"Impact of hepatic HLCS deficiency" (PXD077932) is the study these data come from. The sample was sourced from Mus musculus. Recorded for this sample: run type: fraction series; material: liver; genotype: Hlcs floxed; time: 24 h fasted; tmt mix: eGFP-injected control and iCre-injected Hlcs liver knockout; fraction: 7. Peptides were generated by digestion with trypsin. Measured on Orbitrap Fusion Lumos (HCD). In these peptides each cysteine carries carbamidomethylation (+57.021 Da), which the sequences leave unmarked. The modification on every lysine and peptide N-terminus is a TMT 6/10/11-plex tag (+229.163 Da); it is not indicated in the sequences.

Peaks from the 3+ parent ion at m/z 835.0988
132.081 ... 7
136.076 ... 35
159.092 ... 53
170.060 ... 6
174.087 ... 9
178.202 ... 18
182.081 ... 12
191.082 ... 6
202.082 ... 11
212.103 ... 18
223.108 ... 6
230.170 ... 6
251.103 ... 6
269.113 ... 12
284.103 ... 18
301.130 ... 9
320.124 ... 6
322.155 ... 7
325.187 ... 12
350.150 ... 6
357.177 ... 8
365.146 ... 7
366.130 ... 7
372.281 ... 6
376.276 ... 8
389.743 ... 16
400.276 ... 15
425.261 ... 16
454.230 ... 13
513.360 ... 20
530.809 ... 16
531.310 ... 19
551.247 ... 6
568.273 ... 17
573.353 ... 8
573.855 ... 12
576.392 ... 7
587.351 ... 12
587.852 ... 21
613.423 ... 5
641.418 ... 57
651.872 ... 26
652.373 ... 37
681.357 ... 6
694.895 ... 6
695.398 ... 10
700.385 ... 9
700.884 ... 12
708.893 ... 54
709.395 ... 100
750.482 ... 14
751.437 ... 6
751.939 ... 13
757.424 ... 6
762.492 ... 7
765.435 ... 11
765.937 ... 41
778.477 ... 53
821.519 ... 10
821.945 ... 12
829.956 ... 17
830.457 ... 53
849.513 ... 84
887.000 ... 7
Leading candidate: GIIQHAPNLENIELYWNSY (99%)
Elemental formula: C113[13C]4H172N27[15N]O33
Monoisotopic mass: 2502.2746 Da
Precursor error: -0.0 ppm
Backbone bonds with an ion: 13 of 18
Source protein: Protein NDRG2 (Ndrg2, Q9QYG0)
Protein positions: 219-237
Taxon: Mus musculus
Cleavage: one end was not made by the enzyme
Order taken from the database: G1-I2, P7-N8, L14-N17
Annotated peaks: 136.076 [immonium Y], 159.092 [immonium W], 174.087 [internal-NS-CO], 182.081 [y1+], 202.082 [internal-NS], 212.103 [internal-PN], 230.170 [whole tag], 251.103 [y2-H2O+], 269.113 [y2+], 301.130 [internal-WN], 322.155 [internal-YW-CO], 325.187 [internal-PNL], 350.150 [internal-YW], 357.177 [internal-NLE], 365.146 [y3-H2O+], 366.130 [y3-NH3+], 372.281 [a2+], 389.743 [b5++], 400.276 [b2+], 425.261 [b6++], 454.230 [internal-PNLE], 513.360 [b3+], 530.809 [b8++], 531.310 [b8++ iso1], 568.273 [internal-PNLEN], 587.351 [b9++], 613.423 [a4+], 641.418 [b4+], 651.872 [b10++], 652.373 [b10++ iso1], 681.357 [internal-PNLENI], 700.385 [b11-NH3++], 700.884 [b11-NH3++ iso1], 708.893 [b11++], 750.482 [a5+], 765.435 [b12++], 778.477 [b5+], 821.519 [a6+], 829.956 [b13++], 849.513 [b6+]